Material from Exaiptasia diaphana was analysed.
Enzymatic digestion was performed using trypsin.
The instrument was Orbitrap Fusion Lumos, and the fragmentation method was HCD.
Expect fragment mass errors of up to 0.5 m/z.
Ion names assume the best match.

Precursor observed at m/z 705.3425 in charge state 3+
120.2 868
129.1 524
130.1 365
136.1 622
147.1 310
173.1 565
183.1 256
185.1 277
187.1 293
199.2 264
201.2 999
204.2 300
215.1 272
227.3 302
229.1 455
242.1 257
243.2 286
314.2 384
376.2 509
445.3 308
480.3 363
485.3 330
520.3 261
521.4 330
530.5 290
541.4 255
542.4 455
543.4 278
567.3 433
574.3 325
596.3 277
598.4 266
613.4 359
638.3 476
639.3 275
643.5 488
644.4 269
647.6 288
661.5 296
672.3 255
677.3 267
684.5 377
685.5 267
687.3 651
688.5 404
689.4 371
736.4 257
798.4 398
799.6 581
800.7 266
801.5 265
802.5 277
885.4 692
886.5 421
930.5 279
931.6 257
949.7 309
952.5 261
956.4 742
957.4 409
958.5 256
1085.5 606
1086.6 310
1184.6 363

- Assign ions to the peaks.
  147.1 → y_1
204.2 → y_2
480.3 → y_4
567.3 → y_5
638.3 → y_6
798.4 → y_7
885.4 → y_8
956.4 → y_9
1085.5 → y_10
1184.6 → y_11
201.2 → b_2
314.2 → b_3
802.5 → b_7
930.5 → b_8
129.1 → y_1-H2O
187.1 → y_2-NH3
183.1 → b_2-H2O
173.1 → a_2
120.2 → immonium F
886.5 → y_8 iso1
957.4 → y_9 iso1
1086.6 → y_10 iso1

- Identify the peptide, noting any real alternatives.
  AELFDLLQVEASC[Carbamidomethyl]ASFEGK 99%

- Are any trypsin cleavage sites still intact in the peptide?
  Count: 0.

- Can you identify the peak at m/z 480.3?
  Peak m/z 480.3 -> y_4: the last 4 residues (FEGK), charge 1+.

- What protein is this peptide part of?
  EF-hand domain-containing protein (A0A913XKH3), residues 179 to 197.

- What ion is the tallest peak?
  The signal at m/z 201.2 corresponds to b_2, namely the first 2 residues (AE), charge 1+.